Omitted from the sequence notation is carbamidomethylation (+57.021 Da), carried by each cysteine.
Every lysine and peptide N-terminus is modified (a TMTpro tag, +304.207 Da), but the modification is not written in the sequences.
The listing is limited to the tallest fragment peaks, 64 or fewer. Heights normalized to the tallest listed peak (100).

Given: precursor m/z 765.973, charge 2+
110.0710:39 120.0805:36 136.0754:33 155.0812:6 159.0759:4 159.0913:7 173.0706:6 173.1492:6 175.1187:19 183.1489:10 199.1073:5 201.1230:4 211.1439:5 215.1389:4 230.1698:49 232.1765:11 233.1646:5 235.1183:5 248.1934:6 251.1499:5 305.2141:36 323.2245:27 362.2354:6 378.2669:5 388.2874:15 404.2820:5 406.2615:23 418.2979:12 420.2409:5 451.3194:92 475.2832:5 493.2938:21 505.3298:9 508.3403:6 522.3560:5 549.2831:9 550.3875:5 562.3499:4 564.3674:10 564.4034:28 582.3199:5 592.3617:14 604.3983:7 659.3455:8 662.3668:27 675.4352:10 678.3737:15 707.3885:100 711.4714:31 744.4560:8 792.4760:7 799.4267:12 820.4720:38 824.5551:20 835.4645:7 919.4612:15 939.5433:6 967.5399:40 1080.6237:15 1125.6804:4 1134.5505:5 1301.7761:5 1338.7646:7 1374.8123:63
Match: TSVDIFIK, probability 99%
Modified residues: only the fixed ones
Calculated mass: 1529.9314 Da
Matched intensity: 50%
Bond coverage: 7 of 7
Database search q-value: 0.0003
Protein's organism: Mus musculus
Residues whose order the peaks leave open: none
Annotated peaks:
110.0710 39 ?
120.0805 36 immonium F
136.0754 33 ?
155.0812 6 ?
159.0759 4 ?
159.0913 7 ?
173.0706 6 ?
173.1492 6 ?
175.1187 19 ?
183.1489 10 ?
199.1073 5 ?
201.1230 4 ?
211.1439 5 ?
215.1389 4 ?
230.1698 49 ?
232.1765 11 ?
233.1646 5 ?
235.1183 5 ?
248.1934 6 ?
251.1499 5 ?
305.2141 36 intact tag
323.2245 27 ?
362.2354 6 ?
378.2669 5 a1+
388.2874 15 ?
404.2820 5 ?
406.2615 23 b1+
418.2979 12 ?
420.2409 5 ?
451.3194 92 y1+
475.2832 5 b2-H2O+
493.2938 21 b2+
505.3298 9 ?
508.3403 6 ?
522.3560 5 ?
549.2831 9 ?
550.3875 5 ?
562.3499 4 ?
564.3674 10 a3+
564.4034 28 y2+
582.3199 5 ?
592.3617 14 b3+
604.3983 7 ?
659.3455 8 ?
662.3668 27 ?
675.4352 10 ?
678.3737 15 ?
707.3885 100 b4+
711.4714 31 y3+
744.4560 8 ?
792.4760 7 a5+
799.4267 12 ?
820.4720 38 b5+
824.5551 20 y4+
835.4645 7 ?
919.4612 15 ?
939.5433 6 a6+
967.5399 40 b6+
1080.6237 15 b7+
1125.6804 4 y7+
1134.5505 5 ?
1301.7761 5 ?
1338.7646 7 ?
1374.8123 63 ?

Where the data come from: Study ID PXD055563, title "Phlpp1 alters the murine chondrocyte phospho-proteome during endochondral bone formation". The sample is from Mus musculus. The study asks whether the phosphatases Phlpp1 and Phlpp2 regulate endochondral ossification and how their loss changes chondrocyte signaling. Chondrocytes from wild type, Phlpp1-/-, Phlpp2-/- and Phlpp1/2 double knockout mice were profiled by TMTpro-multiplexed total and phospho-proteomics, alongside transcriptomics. Digestion enzyme: trypsin. The instrument was Orbitrap Fusion Lumos.